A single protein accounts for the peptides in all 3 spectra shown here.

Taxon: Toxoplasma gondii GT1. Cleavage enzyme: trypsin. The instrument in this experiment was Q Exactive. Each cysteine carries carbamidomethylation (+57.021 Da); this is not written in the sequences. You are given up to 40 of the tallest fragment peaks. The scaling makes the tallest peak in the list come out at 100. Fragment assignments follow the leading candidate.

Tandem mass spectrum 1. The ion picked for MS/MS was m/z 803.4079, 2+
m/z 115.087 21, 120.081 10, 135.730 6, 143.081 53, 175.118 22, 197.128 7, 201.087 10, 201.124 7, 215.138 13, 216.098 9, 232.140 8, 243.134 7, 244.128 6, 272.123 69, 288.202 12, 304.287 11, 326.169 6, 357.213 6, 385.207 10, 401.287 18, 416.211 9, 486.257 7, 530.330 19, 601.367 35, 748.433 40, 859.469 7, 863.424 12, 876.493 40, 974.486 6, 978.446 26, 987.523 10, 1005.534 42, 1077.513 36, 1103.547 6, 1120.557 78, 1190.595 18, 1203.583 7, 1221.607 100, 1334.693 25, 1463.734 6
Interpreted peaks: 175.118 (y1), 288.202 (y2), 401.287 (y3), 530.330 (y4), 601.367 (y5), 748.433 (y6), 876.493 (y7), 1005.534 (y8), 1120.557 (y9), 1221.607 (y10), 1334.693 (y11), 1463.734 (y12), 143.081 (b2), 272.123 (b3), 385.207 (b4), 486.257 (b5), 859.469 (y7-NH3), 987.523 (y8-H2O), 115.087 (a2), 244.128 (a3), 357.213 (a4), 197.128 (int. LT-H2O), 201.087 (int. AE), 215.138 (int. LT), 243.134 (int. EL), 120.081 (Imm-F)
Proposed peptides:
1) AAELTDEQFAELLR	very strong

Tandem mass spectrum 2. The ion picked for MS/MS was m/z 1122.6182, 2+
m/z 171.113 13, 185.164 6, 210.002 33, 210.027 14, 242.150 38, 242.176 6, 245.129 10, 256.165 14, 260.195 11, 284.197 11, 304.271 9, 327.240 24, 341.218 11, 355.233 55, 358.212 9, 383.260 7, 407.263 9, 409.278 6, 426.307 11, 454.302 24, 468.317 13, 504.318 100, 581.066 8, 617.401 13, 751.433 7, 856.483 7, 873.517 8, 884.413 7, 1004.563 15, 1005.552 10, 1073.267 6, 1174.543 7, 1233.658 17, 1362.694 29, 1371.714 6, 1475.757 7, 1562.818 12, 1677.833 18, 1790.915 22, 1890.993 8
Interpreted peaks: 260.195 (y2), 407.263 (y3), 504.318 (y4), 617.401 (y5), 873.517 (y7), 1004.563 (y8), 1233.658 (y10), 1362.694 (y11), 1562.818 (y13), 1677.833 (y14), 1790.915 (y15), 171.113 (b2), 242.150 (b3), 355.233 (b4), 454.302 (b5), 1371.714 (b13), 856.483 (y7-NH3), 751.433 (b8-H2O), 327.240 (a4), 426.307 (a5), 245.129 (int. PF), 256.165 (int. AAL), 284.197 (int. ALV), 358.212 (int. LPF)
Proposed peptides:
1) VAALVLDSIETQMQQLPFLK	very strong

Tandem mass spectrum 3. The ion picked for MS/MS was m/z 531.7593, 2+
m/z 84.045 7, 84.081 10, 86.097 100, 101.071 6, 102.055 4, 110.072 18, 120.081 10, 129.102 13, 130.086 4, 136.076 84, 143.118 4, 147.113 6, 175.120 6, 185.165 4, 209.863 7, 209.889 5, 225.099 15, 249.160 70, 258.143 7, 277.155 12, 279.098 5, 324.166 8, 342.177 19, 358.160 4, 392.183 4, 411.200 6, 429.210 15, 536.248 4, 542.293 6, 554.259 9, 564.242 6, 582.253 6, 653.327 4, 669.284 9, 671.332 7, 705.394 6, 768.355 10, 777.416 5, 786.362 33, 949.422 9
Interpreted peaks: 342.177 (y3), 429.210 (y4), 542.293 (y5), 671.332 (y6), 786.362 (y7), 949.422 (y8), 277.155 (b2), 392.183 (b3), 324.166 (y3-H2O), 411.200 (y4-H2O), 653.327 (y6-H2O), 768.355 (y7-H2O), 249.160 (a2), 225.099 (int. SH), 279.098 (int. YD), 358.160 (int. DEL), 84.045 (Imm-E-H2O), 86.097 (Imm-L/I), 102.055 (Imm-E), 110.072 (Imm-H), 136.076 (Imm-Y)
Proposed peptides:
1) LYDELSHSV	very strong

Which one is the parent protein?
AMP-binding enzyme domain-containing protein (TGGT1_310080, S7USA9).

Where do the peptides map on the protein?
VAALVLDSIETQMQQLPFLK (383-402), AAELTDEQFAELLR (702-715), LYDELSHSV (781-789).

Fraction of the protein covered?
5% of the sequence (43 out of 789 residues).